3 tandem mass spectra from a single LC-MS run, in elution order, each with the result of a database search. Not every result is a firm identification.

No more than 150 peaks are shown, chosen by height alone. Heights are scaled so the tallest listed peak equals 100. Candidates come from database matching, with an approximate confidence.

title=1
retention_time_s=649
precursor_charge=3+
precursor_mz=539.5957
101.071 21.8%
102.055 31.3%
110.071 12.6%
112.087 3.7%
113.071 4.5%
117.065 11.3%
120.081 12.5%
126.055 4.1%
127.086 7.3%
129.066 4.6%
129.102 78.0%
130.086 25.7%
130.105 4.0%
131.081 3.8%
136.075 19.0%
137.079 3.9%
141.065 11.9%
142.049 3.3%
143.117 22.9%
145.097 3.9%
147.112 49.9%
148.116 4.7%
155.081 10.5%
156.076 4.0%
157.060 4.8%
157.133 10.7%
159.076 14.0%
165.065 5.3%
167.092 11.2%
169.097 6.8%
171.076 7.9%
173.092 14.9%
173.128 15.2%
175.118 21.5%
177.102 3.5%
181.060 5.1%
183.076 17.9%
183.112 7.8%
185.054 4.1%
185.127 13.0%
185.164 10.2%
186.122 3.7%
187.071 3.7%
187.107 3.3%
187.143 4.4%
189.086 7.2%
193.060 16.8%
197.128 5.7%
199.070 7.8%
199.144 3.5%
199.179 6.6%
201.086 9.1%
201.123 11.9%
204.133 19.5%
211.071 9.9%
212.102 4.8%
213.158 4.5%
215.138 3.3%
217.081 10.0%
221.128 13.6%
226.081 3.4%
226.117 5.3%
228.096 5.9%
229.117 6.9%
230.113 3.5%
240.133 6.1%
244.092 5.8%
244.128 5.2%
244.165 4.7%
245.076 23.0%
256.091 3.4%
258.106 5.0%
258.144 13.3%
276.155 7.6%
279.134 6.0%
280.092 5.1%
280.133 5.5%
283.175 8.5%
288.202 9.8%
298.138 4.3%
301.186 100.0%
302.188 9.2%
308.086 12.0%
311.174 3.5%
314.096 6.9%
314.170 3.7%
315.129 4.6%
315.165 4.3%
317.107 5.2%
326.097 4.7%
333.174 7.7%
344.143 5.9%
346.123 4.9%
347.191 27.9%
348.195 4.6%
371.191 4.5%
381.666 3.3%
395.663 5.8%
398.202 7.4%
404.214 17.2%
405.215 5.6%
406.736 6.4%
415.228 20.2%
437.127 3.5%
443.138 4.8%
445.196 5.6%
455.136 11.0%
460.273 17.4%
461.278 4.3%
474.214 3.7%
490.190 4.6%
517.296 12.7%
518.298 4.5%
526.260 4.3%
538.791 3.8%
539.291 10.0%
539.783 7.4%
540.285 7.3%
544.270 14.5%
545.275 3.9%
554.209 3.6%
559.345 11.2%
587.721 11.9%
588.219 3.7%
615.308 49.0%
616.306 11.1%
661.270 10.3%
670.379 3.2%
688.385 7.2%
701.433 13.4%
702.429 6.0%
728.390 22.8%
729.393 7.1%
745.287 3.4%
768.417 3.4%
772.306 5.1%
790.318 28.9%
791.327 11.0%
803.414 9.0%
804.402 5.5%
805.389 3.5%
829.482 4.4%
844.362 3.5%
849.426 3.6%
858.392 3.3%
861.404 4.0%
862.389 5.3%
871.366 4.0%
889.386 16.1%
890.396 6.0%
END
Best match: (cam)-SGDKTDEVIAENPGK (prob. 70%)
Fragment matches:
- 102.06: imm(E)
- 117.07: a1
- 129.10: y1-H2O
- 130.09: y1-NH3
- 130.11: y1-H2O isotope
- 147.11: y1
- 148.12: y1 isotope
- 186.12: y2-H2O
- 187.11: y2-NH3
- 204.13: y2
- 283.18: y3-H2O
- 301.19: y3
- 302.19: y3 isotope
- 314.17: int. IAE
- 315.13: int. AEN
- 317.11: b3
- 344.14: int. DEV
- 346.12: int. TDE
- 395.66: b7++
- 398.20: y4-NH3
- 415.23: y4
- 474.21: int. KTDE
- 526.26: y5-H2O
- 544.27: y5
- 545.28: y5 isotope
- 615.31: y6
- 616.31: y6 isotope
- 661.27: b6
- 728.39: y7
- 729.39: y7 isotope
- 772.31: b7-H2O
- 790.32: b7
- 791.33: b7 isotope
- 889.39: b8
- 890.40: b8 isotope

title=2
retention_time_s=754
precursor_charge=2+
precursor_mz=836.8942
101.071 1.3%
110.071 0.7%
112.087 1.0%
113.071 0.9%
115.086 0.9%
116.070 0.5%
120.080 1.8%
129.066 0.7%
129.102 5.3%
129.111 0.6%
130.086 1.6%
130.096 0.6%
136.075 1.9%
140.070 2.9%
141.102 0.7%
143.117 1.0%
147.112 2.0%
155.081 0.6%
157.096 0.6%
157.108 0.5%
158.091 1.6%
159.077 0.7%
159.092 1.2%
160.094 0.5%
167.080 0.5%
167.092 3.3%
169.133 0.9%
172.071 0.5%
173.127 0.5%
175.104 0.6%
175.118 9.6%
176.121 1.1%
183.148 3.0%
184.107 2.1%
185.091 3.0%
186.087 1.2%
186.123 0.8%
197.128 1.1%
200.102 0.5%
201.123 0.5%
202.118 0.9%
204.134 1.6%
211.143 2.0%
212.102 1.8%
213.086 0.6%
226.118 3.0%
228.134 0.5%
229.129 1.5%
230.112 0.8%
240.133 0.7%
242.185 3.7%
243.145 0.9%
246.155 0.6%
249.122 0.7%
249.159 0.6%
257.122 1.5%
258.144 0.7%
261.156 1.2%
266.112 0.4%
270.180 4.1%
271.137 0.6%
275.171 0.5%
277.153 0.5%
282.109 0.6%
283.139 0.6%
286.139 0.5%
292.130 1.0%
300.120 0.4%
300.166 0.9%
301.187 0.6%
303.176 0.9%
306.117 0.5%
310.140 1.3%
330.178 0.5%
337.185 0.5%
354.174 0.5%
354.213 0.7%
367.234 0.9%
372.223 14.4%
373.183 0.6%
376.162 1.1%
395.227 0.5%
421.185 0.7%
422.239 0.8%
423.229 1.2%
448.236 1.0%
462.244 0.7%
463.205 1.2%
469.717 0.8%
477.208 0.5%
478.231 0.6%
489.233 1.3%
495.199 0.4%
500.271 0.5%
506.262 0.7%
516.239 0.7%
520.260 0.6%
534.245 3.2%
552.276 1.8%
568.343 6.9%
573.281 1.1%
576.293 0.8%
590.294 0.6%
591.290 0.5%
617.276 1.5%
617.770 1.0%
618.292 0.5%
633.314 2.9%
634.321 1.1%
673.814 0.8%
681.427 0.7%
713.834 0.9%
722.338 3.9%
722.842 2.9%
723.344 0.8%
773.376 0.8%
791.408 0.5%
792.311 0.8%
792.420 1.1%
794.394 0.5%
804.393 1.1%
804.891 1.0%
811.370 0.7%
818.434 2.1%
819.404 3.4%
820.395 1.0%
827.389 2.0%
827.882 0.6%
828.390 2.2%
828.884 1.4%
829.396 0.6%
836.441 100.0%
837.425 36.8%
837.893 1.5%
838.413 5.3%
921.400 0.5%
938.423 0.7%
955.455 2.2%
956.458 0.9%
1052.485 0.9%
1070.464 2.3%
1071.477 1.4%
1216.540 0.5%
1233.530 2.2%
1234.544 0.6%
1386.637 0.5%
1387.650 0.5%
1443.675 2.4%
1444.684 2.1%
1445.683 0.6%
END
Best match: QTPLYDQH(cam)VAC(cam)GAR (prob. 75%)
Fragment matches:
- 101.07: a1
- 110.07: imm(H)
- 112.09: imm(R-NH3)
- 136.08: imm(Y)
- 157.11: y1-H2O
- 158.09: y1-NH3
- 175.12: y1
- 176.12: y1 isotope
- 202.12: a2
- 212.10: b2-H2O
- 213.09: b2-NH3
- 229.13: y2-NH3
- 230.11: b2
- 246.16: y2
- 303.18: y3
- 310.14: b3-NH3
- 422.24: b4-H2O
- 423.23: b4-NH3
- 463.21: y4
- 469.72: y8-NH3++
- 478.23: y8++
- 489.23: int. PLYD
- 534.25: y5
- 617.28: y10++
- 633.31: y6
- 634.32: y6 isotope
- 673.81: y11++
- 713.83: y12-NH3++
- 722.34: y12++
- 722.84: y12++ isotope
- 723.34: y12++ 2nd isotope
- 811.37: int. PLYDQH(cam)
- 827.39: y7
- 828.39: p-NH3++
- 828.88: p-NH3++ isotope
- 938.42: y8-NH3
- 955.46: y8
- 956.46: y8 isotope
- 1070.46: y9
- 1071.48: y9 isotope
- 1233.53: y10
- 1234.54: y10 isotope
- 1443.68: y12
- 1444.68: y12 isotope
- 1445.68: y12 2nd isotope

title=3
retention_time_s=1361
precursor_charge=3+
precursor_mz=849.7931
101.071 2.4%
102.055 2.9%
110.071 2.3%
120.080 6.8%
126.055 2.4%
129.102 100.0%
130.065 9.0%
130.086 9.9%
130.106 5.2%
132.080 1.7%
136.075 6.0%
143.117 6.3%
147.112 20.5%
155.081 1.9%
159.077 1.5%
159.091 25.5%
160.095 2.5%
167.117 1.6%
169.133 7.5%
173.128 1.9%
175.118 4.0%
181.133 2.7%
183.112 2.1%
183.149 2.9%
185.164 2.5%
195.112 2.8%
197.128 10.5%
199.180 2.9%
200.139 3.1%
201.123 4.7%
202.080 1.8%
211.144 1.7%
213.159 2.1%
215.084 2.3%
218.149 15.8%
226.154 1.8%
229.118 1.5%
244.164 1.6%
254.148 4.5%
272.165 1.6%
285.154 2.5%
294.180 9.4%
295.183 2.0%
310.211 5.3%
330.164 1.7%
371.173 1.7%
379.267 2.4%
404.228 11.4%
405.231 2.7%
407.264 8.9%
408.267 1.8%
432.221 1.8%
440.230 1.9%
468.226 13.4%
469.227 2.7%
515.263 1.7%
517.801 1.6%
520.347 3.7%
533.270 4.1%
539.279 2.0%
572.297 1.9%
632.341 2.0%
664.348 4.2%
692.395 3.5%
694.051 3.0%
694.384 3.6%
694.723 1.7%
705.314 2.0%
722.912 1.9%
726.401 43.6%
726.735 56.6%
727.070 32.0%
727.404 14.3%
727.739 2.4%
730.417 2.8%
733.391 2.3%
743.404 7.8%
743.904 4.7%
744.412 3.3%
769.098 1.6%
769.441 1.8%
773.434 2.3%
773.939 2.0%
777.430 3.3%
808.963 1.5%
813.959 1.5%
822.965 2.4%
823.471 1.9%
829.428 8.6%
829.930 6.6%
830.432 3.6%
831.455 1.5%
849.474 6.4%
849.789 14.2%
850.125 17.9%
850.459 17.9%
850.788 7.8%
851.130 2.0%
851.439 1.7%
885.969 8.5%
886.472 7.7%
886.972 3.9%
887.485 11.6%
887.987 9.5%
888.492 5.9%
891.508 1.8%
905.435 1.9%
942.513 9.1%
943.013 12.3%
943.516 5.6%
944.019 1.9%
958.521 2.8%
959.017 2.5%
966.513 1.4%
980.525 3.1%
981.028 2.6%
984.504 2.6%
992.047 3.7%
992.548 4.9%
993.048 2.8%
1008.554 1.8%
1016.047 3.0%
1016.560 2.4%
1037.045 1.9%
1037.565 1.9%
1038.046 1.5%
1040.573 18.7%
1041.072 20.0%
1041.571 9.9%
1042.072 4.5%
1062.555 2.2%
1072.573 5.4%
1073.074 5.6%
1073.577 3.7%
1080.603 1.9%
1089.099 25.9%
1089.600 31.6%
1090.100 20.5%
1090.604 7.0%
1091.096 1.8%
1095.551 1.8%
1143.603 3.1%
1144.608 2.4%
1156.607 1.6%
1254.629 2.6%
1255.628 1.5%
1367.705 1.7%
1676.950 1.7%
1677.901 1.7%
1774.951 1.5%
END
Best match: C(pyrocam)VKPPVIIGDVSRPEAITVEWAK (prob. 70%)
Fragment matches:
- 102.06: imm(E)
- 129.10: y1-H2O
- 130.09: y1-NH3
- 130.11: y1-H2O isotope
- 147.11: y1
- 159.09: imm(W)
- 160.10: imm(W) isotope
- 200.14: y2-H2O
- 201.12: y2-NH3
- 215.08: a2
- 218.15: y2
- 294.18: int. PPV
- 295.18: int. PPV isotope
- 310.21: int. PVI
- 330.16: int. TVE
- 371.17: b3
- 404.23: y3
- 405.23: y3 isotope
- 407.26: int. PPVI
- 408.27: int. PPVI isotope
- 440.23: a4
- 468.23: b4
- 469.23: b4 isotope
- 515.26: y4-H2O
- 520.35: int. PPVII
- 533.27: y4
- 632.34: y5
- 664.35: b6
- 726.40: y20+++
- 726.74: y20+++ isotope
- 727.07: y20+++ 2nd isotope
- 727.40: y20+++ 3rd isotope
- 733.39: y6
- 743.40: y13++
- 743.90: y13++ isotope
- 744.41: y13++ 2nd isotope
- 769.10: y21+++
- 777.43: b7
- 829.43: y15++
- 829.93: y15++ isotope
- 830.43: y15++ 2nd isotope
- 849.79: p+++
- 850.13: p+++ isotope
- 850.46: p+++ 2nd isotope
- 850.79: p+++ 3rd isotope
- 885.97: y16++
- 886.47: y16++ isotope
- 886.97: y16++ 2nd isotope
- 942.51: y17++
- 943.01: y17++ isotope
- 943.52: y17++ 2nd isotope
- 944.02: y17++ 3rd isotope
- 958.52: b18++
- 959.02: b18++ isotope
- 992.05: y18++
- 992.55: y18++ isotope
- 993.05: y18++ 2nd isotope
- 1040.57: y19++
- 1041.07: y19++ isotope
- 1041.57: y19++ 2nd isotope
- 1042.07: y19++ 3rd isotope
- 1062.56: b10
- 1072.57: b20++
- 1073.07: b20++ isotope
- 1073.58: b20++ 2nd isotope
- 1089.10: y20++
- 1089.60: y20++ isotope
- 1090.10: y20++ 2nd isotope
- 1090.60: y20++ 3rd isotope
- 1143.60: y10
- 1144.61: y10 isotope
- 1156.61: b21-H2O++

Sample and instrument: The digesting enzyme was trypsin. Measured on Q Exactive HF (HCD).